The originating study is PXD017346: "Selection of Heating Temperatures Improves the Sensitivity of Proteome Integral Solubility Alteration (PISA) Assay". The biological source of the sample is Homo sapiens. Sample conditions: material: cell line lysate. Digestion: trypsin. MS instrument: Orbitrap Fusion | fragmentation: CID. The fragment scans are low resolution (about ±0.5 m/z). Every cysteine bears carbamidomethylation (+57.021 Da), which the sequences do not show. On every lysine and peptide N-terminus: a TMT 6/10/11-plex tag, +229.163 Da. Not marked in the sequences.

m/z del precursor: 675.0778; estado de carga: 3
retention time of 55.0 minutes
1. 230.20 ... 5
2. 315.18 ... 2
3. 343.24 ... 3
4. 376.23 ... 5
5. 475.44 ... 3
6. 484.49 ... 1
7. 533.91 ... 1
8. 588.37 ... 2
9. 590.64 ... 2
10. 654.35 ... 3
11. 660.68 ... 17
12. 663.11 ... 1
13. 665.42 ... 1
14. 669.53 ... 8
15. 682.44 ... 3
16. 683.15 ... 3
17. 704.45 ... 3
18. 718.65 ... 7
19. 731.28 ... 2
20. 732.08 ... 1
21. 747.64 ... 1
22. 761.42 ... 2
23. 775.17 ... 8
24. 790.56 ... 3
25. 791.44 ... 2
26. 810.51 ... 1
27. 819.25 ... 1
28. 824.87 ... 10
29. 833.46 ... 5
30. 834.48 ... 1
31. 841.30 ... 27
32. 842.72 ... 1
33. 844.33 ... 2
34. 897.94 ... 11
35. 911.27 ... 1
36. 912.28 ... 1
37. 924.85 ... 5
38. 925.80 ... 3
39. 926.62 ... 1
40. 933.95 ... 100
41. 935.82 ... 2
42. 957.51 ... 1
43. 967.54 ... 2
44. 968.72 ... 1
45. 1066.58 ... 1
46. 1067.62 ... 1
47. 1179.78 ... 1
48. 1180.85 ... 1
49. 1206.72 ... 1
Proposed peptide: none found
Precursor neutral mass: 2022.212 Da